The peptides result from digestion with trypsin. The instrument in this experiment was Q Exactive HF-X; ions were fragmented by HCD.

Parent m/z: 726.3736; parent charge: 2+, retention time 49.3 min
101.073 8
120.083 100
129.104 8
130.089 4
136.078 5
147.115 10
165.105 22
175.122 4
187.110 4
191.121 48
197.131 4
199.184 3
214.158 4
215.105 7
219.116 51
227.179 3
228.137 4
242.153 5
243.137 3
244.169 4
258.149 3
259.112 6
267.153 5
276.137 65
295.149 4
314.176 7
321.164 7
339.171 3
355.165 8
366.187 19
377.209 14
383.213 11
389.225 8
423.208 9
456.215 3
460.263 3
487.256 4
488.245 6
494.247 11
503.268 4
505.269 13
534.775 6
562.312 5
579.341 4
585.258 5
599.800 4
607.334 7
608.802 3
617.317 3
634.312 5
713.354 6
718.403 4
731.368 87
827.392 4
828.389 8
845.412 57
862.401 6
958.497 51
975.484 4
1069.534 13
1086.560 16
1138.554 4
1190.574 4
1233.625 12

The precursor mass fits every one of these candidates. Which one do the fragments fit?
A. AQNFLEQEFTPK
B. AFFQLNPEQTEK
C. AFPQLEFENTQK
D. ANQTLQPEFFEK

Choice B, AFFQLNPEQTEK. How many b and y ions does each candidate match? 2 for A, 15 for B, 4 for C and 1 for D.

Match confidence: 0.99
Marked peaks:
m/z 101.073: immonium Q
m/z 120.083: immonium F
m/z 129.104: y1-18
m/z 130.089: y1-17
m/z 147.115: y1
m/z 191.121: a2
m/z 214.158: internal QL-28
m/z 219.116: b2
m/z 228.137: internal LN
m/z 242.153: internal QL
m/z 258.149: y2-18
m/z 267.153: internal FF-28
m/z 276.137: internal FQ
m/z 295.149: internal FF
m/z 355.165: internal PEQ
m/z 366.187: b3
m/z 377.209: y3
m/z 389.225: internal FQL
m/z 423.208: y7^2
m/z 456.215: internal PEQT
m/z 487.256: y4-18
m/z 488.245: y4-17
m/z 494.247: b4
m/z 503.268: internal FQLN
m/z 505.269: y4
m/z 534.775: y9-18^2
m/z 579.341: a5
m/z 585.258: internal PEQTE
m/z 607.334: b5
m/z 608.802: y10-17^2
m/z 617.317: y10^2
m/z 634.312: y5
m/z 713.354: y6-18
m/z 731.368: y6
m/z 828.389: y7-17
m/z 845.412: y7
m/z 958.497: y8
m/z 1069.534: y9-17
m/z 1086.560: y9
m/z 1233.625: y10